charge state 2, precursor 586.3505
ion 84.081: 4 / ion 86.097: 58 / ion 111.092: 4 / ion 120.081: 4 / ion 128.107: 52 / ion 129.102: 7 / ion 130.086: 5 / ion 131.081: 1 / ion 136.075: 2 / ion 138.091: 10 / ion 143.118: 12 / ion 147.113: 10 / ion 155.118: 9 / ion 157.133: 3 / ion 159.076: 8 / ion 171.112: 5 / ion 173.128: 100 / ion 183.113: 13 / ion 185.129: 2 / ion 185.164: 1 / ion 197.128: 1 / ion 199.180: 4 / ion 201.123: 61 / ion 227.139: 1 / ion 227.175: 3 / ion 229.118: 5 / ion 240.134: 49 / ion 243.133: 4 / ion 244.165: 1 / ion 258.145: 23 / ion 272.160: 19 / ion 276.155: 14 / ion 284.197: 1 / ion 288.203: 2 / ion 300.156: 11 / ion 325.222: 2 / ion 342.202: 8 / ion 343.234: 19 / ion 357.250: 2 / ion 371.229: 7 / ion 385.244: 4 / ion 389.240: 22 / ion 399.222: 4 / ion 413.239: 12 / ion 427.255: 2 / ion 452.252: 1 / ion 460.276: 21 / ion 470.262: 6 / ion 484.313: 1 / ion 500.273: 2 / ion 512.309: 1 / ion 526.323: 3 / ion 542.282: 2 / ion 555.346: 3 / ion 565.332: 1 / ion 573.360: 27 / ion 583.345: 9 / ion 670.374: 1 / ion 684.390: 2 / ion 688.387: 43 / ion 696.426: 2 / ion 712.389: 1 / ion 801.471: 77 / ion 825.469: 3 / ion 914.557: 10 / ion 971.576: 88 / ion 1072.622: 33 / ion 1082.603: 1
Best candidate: VTGLLDLALEK - 0.90; else LSGLLDLALEK - 0.05
Different peptides fit this precursor.
Calculated monoisotopic mass: 1170.6860 Da
Error: +0.4 ppm
Intensity explained: 87%
Backbone bonds with an ion: 10 of 10
Order not shown by the fragments: none
Peaks accounted for (first sequence): {"immonium K-NH3": 84.081, "immonium L/I": 86.097, "y1-H2O": 129.102, "y1-NH3": 130.086, "int TG-CO": 131.081, "int GL-CO": 143.118, "y1": 147.113, "int LA-CO": 157.133, "int TG": 159.076, "int GL": 171.112, "a2": 173.128, "b2-H2O": 183.113, "int LA": 185.129, "int LL-CO": 199.180, "b2": 201.123, "int LL": 227.175, "int LD": 229.118, "b3-H2O": 240.134, "int LE": 243.133, "b3": 258.145, "int TGL": 272.160, "y2": 276.155, "int GLL": 284.197, "int DLA": 300.156, "int LLD": 342.202, "a4": 343.234, "b4": 371.229, "int TGLL": 385.244, "y3": 389.240, "int GLLD": 399.222, "int LDLA": 413.239, "int LALE": 427.255, "y4": 460.276, "b5": 484.313, "y5-H2O": 555.346, "y5": 573.360, "y6-H2O": 670.374, "y6": 688.387, "y7": 801.471, "y8": 914.557, "y9": 971.576, "y10": 1072.622}

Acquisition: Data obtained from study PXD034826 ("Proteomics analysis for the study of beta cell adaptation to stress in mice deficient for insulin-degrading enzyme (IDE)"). The sample material stems from Mus musculus. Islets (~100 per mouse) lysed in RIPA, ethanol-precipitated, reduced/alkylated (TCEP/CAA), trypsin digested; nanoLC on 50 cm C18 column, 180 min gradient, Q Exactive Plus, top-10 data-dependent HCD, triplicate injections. Recorded for this sample: strain: NOD; material: pancreatic islets. Proteins were subjected to digestion with trypsin. Peaks come from MaxQuant's processed lists, in which most multiply charged fragments are given as 1+.